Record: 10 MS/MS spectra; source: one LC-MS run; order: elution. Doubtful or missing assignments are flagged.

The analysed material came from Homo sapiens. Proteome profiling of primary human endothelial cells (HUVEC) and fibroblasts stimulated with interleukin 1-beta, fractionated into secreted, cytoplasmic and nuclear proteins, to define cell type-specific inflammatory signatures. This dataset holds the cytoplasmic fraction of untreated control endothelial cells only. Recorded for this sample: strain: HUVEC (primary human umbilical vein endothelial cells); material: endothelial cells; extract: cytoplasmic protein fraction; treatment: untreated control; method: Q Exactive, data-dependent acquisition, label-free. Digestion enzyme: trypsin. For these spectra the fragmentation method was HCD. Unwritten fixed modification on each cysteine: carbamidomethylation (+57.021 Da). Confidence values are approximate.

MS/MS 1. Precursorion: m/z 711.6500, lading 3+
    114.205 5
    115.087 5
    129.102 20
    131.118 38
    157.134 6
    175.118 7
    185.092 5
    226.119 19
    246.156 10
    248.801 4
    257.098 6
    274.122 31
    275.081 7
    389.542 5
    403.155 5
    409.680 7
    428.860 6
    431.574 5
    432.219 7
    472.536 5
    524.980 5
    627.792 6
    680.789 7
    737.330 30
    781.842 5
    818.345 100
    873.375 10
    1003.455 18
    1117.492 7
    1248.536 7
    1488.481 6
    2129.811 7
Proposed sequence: LCNSPSPQMNGKPCEGEAR isolated at M+1
Reliability: fairly confident
Calculated monoisotopic mass: 2130.9245 Da
Species: Homo sapiens
Ions assigned: 175.118 is y1; 185.092 is internal-SP; 226.119 is internal-PQ; 246.156 is y2; 274.122 is b2; 275.081 is internal-CN; 409.680 is y7^2; 432.219 is y4; 737.330 is y13^2; 818.345 is y7; 1003.455 is y9; 1117.492 is y10; 1248.536 is y11

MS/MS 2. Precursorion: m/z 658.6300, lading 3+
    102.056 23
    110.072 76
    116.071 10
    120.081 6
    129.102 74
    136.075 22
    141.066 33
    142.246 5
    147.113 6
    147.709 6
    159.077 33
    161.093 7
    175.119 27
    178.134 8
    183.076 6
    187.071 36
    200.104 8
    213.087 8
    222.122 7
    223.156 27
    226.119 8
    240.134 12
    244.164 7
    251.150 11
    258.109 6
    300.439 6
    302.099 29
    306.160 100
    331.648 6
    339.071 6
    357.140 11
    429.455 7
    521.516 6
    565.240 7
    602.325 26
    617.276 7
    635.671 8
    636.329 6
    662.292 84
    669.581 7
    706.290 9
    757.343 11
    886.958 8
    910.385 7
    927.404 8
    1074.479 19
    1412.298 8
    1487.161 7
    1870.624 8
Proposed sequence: GEDAAQAEKFQHPGSDMR
Reliability: fairly confident
Calculated monoisotopic mass: 1972.8697 Da
Precursor mass error: -0.8 ppm
Species: Homo sapiens
Ions assigned: 102.056 is imm. E; 110.072 is imm. H; 120.081 is imm. F; 159.077 is a2; 175.119 is y1; 187.071 is b2; 200.104 is internal-AQ; 258.109 is internal-DAA; 302.099 is b3; 306.160 is y2; 331.648 is y6^2; 357.140 is internal-PGSD; 565.240 is y5; 662.292 is y6; 757.343 is y13-17^2; 910.385 is y8-17; 927.404 is y8; 1074.479 is y9

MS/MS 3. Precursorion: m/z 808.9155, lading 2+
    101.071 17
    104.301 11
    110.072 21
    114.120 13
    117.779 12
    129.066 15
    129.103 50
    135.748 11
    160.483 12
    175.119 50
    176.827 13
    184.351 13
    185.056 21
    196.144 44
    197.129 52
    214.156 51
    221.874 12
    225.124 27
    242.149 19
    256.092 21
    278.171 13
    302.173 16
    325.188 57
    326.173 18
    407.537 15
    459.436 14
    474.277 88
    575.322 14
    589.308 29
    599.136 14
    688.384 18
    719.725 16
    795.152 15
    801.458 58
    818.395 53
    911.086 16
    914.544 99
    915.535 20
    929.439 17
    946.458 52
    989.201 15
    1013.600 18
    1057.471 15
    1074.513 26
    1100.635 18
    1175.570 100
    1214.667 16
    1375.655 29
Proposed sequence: DSAQ[Deamidated]NSVIIVDKNGR
Reliability: fairly confident
Alternatives: DSAQN[Deamidated]SVIIVDKNGR (doubtful)
Positional isomers that this scan does not fully resolve.
Calculated monoisotopic mass: 1615.8166 Da
Precursor mass error: -0.1 ppm
Species: Homo sapiens
Ions assigned for the leading candidate: 175.119 is y1; 185.056 is b2-18; 256.092 is b3-18; 474.277 is y4; 589.308 is y5; 688.384 is y6; 801.458 is y7; 914.544 is y8; 929.439 is b9; 1013.600 is y9; 1100.635 is y10; 1214.667 is y11
Probable second peptide in the scan: QLTVTQQSQEEVAR, 2+, precursor 808.92. Ions: 242.149 is b2; 818.395 is y7; 946.458 is y8; 1074.513 is y9; 1175.570 is y10

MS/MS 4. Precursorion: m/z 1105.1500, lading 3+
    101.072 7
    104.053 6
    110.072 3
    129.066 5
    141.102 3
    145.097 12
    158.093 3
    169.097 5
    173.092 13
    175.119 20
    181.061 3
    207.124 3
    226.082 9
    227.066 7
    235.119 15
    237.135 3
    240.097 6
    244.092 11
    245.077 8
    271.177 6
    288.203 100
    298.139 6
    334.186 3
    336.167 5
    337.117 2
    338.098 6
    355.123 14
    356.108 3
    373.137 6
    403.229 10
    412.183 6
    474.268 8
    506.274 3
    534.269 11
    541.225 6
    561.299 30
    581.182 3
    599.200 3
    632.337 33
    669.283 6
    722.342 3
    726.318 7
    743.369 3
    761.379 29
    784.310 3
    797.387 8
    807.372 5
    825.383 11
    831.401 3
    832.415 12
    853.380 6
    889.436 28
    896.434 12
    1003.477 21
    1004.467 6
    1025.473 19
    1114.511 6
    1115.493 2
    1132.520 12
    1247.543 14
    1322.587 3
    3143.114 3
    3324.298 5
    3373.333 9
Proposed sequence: TAMSTPHVAEPAENEQDEQDENGAEASADLR isolated at M+1
Reliability: fairly confident
Calculated monoisotopic mass: 3311.4120 Da
Species: Homo sapiens
Ions assigned: 101.072 is imm. Q; 104.053 is imm. M; 110.072 is imm. H; 129.066 is internal-GA; 141.102 is internal-PA-28; 145.097 is a2; 158.093 is y1-17; 169.097 is internal-PA; 173.092 is b2; 175.119 is y1; 207.124 is internal-PH-28; 226.082 is internal-EN-18; 227.066 is internal-DE-18; 235.119 is internal-PH; 237.135 is internal-HV; 244.092 is internal-EN; 245.077 is internal-DE; 271.177 is y2-17; 288.203 is y2; 298.139 is internal-AEP; 334.186 is internal-PHV; 336.167 is internal-TPH; 355.123 is internal-ENE-18; 373.137 is internal-ENE; 403.229 is y3; 412.183 is internal-PAEN; 474.268 is y4; 534.269 is internal-PHVAE; 541.225 is internal-PAENE; 561.299 is y5; 632.337 is y6; 669.283 is internal-PAENEQ; 726.318 is b7; 743.369 is y7-18; 761.379 is y7; 807.372 is b8-18; 825.383 is b8; 832.415 is y8; 889.436 is y9; 896.434 is b9; 1003.477 is y10; 1025.473 is b10; 1114.511 is y11-18; 1115.493 is y11-17; 1132.520 is y11; 1247.543 is y12; 1322.587 is b13

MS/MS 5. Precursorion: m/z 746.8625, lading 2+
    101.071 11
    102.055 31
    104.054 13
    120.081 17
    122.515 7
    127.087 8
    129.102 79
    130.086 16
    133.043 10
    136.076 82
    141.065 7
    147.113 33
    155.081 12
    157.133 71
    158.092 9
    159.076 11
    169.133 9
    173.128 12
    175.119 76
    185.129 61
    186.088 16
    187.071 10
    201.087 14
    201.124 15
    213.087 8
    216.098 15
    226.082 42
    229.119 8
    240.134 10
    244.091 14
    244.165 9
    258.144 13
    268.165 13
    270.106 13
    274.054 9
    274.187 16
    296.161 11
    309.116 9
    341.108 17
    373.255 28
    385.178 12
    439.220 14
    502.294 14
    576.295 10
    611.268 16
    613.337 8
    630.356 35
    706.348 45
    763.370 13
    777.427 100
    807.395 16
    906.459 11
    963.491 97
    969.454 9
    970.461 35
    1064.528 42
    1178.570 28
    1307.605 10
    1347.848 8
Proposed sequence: LAENTGEFQEVVR isolated at M+1
Reliability: leaning
Alternatives: LAEN[Deamidated]TGEFQEVVR (doubtful)
The extra dalton could be deamidation or an isotope peak.
Species: Homo sapiens
Ions assigned for the leading candidate: 101.071 is imm. Q; 102.055 is imm. E; 120.081 is imm. F; 141.065 is internal-TG-18; 157.133 is a2; 158.092 is y1-17; 159.076 is internal-TG; 175.119 is y1; 185.129 is b2; 187.071 is internal-GE; 201.087 is internal-AE; 201.124 is internal-EV-28; 216.098 is internal-NT; 226.082 is internal-EN-18; 229.119 is internal-EV; 244.091 is internal-EN; 274.187 is y2; 296.161 is b3-18; 373.255 is y3; 502.294 is y4; 613.337 is y5-17; 630.356 is y5; 777.427 is y6; 906.459 is y7; 963.491 is y8; 1064.528 is y9; 1178.570 is y10; 1307.605 is y11

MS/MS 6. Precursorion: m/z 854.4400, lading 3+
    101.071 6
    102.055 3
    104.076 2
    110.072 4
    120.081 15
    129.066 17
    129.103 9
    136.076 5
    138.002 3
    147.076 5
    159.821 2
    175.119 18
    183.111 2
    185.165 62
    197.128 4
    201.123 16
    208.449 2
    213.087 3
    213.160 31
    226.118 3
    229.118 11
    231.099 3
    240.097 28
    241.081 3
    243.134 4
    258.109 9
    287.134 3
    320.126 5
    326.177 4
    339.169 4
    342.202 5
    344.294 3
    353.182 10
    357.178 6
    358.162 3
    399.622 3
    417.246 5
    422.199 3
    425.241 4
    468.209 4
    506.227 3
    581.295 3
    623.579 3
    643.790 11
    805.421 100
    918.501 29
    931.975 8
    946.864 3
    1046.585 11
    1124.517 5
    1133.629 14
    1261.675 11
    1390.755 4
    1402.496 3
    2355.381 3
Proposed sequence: LVEQLDIEETEQSKLPQYLER isolated at M+1
Reliability: tentative
Alternatives: LVEQ[Deamidated]LDIEETEQSKLPQYLER (tentative)
The extra dalton could be deamidation or an isotope peak.
Species: Homo sapiens
Ions assigned for the leading candidate: 101.071 is imm. Q; 102.055 is imm. E; 136.076 is imm. Y; 175.119 is y1; 185.165 is a2; 201.123 is internal-VE-28; 213.087 is internal-ET-18; 213.160 is b2; 226.118 is internal-PQ; 229.118 is internal-VE; 231.099 is internal-ET; 240.097 is internal-EQ-18; 243.134 is internal-IE; 258.109 is internal-EQ; 287.134 is y2-17; 339.169 is internal-VEQ-18; 342.202 is b3; 357.178 is internal-VEQ; 358.162 is internal-DIE; 417.246 is y3; 805.421 is y6; 918.501 is y7; 931.975 is y15^2; 1133.629 is y9; 1261.675 is y10

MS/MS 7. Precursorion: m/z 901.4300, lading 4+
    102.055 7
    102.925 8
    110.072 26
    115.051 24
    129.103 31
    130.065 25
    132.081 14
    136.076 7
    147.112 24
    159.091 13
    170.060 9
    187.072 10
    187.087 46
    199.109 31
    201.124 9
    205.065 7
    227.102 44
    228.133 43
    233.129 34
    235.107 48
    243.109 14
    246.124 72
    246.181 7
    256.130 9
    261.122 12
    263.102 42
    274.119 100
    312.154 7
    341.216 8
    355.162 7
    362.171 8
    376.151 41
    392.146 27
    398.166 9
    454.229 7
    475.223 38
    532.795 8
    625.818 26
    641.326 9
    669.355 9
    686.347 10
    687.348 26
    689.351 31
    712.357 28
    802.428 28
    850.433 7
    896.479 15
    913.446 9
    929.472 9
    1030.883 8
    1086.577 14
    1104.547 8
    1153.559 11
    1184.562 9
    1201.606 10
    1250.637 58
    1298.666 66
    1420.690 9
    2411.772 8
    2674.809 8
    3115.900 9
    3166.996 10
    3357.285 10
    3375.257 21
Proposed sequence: SWVN[Deamidated]QMESQTGEASKLPYDVTPEQALAHEEVK
Reliability: tentative
Alternatives: SWVNQ[Deamidated]MESQTGEASKLPYDVTPEQALAHEEVK (doubtful); SWVNQMESQ[Deamidated]TGEASKLPYDVTPEQALAHEEVK (doubtful)
Positional isomers that this scan does not fully resolve.
Species: Homo sapiens
Ions assigned for the leading candidate: 102.055 is imm. E; 110.072 is imm. H; 129.103 is y1-18; 136.076 is imm. Y; 147.112 is y1; 159.091 is imm. W; 246.124 is a2; 246.181 is y2; 274.119 is b2; 355.162 is internal-PEQ; 376.151 is internal-PYD; 625.818 is y11^2; 641.326 is y5; 712.357 is y6; 896.479 is y8; 913.446 is y16^2; 1104.547 is y20-17^2; 1250.637 is y11

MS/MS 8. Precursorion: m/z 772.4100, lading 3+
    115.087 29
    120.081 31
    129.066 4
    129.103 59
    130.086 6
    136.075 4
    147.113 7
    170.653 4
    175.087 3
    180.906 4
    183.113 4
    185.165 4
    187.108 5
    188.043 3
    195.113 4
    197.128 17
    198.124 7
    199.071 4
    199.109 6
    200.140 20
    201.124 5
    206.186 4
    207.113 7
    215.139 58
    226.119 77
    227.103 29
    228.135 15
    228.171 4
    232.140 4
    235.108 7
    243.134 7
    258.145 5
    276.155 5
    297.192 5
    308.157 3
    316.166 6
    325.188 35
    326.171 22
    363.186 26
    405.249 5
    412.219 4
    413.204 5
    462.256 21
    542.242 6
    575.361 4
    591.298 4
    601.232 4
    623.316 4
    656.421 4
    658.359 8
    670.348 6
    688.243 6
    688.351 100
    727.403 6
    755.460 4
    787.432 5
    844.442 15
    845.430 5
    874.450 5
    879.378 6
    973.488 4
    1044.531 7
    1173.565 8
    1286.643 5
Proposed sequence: ELPQVSFVKLEAEGVPEVSEK isolated at M+1
Reliability: fairly confident
Calculated monoisotopic mass: 2313.2104 Da
Species: Homo sapiens
Ions assigned: 120.081 is imm. F; 129.103 is y1-18; 130.086 is y1-17; 147.113 is y1; 187.108 is internal-VS; 197.128 is internal-VP; 198.124 is internal-PQ-28; 199.109 is internal-PE-28; 200.140 is internal-QV-28; 207.113 is internal-SF-28; 215.139 is a2; 226.119 is internal-PQ; 227.103 is internal-PE; 228.135 is internal-QV; 228.171 is internal-VK; 235.108 is internal-SF; 243.134 is b2; 258.145 is y2-18; 276.155 is y2; 325.188 is internal-PQV; 326.171 is internal-VPE; 363.186 is y3; 412.219 is internal-PQVS; 413.204 is internal-PEVS; 462.256 is y4; 542.242 is internal-PEVSE; 591.298 is y5; 658.359 is internal-PQVSFV; 670.348 is y6-18; 688.351 is y6; 844.442 is y8; 874.450 is y16^2; 973.488 is y9; 1044.531 is y10; 1173.565 is y11; 1286.643 is y12

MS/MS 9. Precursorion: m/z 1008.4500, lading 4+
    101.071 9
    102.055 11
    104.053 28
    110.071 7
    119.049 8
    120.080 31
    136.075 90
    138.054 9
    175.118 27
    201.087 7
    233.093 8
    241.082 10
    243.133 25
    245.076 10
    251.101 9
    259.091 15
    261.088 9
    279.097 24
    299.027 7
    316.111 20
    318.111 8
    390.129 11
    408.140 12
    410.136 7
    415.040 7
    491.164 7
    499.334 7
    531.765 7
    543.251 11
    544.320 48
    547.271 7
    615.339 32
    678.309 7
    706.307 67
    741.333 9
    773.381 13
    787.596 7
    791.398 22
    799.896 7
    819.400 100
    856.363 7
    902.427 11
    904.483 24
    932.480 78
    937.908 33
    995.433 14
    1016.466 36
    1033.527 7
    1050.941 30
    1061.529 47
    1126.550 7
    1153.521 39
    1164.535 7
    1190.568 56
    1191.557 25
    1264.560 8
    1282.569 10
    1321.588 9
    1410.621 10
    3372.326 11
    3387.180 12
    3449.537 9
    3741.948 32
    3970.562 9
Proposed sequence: DRAEAYLIEEMYDEAIQDYETAQEHNENDQQIR isolated at M+1
Reliability: fairly confident
Calculated monoisotopic mass: 4028.7606 Da
Species: Homo sapiens
Ions assigned: 101.071 is imm. Q; 102.055 is imm. E; 104.053 is imm. M; 110.071 is imm. H; 136.075 is imm. Y; 175.118 is y1; 201.087 is internal-AE; 233.093 is internal-EM-28; 241.082 is internal-EE-18; 243.133 is internal-IE; 245.076 is internal-DE; 251.101 is internal-YD-28; 259.091 is internal-EE; 261.088 is internal-EM; 279.097 is internal-YD; 316.111 is internal-DEA; 390.129 is internal-EEM; 408.140 is internal-YDE; 410.136 is internal-MYD; 543.251 is b5; 544.320 is y4; 706.307 is b6; 741.333 is y12^2; 773.381 is y6; 791.398 is a7; 819.400 is b7; 856.363 is b14-17^2; 902.427 is y7; 904.483 is a8; 932.480 is b8; 937.908 is y15^2; 995.433 is y16^2; 1016.466 is y8; 1033.527 is a9; 1050.941 is y17-17^2; 1061.529 is b9; 1153.521 is y9; 1190.568 is b10; 1264.560 is y10-18; 1282.569 is y10; 1321.588 is b11; 1410.621 is y11

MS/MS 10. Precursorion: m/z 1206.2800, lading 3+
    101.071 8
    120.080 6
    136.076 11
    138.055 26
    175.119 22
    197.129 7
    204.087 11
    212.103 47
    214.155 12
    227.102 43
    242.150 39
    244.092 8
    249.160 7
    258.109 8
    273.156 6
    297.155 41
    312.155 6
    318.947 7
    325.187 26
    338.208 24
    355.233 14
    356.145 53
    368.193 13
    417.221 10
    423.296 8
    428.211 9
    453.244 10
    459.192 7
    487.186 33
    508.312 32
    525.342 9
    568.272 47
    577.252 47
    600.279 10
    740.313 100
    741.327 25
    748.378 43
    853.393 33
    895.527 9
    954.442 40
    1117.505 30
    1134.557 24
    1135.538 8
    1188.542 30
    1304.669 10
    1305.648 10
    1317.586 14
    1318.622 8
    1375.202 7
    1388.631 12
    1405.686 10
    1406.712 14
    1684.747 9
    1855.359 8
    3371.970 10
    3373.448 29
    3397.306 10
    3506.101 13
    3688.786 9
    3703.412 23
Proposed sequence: QILLGIQELLNEPNIQDPAQAEAYTIYCQNR isolated at M+1
Reliability: fairly confident
Calculated monoisotopic mass: 3614.8039 Da
Species: Homo sapiens
Ions assigned: 101.071 is a1; 136.076 is imm. Y; 175.119 is y1; 212.103 is internal-PN; 214.155 is a2; 227.102 is internal-EP; 242.150 is b2; 244.092 is internal-NE; 258.109 is internal-QE; 297.155 is internal-PAQ; 325.187 is internal-PNI; 338.208 is b3-17; 355.233 is b3; 368.193 is internal-PAQA; 417.221 is y3; 428.211 is internal-GIQE; 453.244 is internal-PNIQ; 508.312 is b5-17; 525.342 is b5; 568.272 is internal-PNIQD; 577.252 is y4; 740.313 is y5; 853.393 is y6; 895.527 is b8; 954.442 is y7; 1117.505 is y8; 1188.542 is y9; 1317.586 is y10; 1388.631 is y11; 1684.747 is y14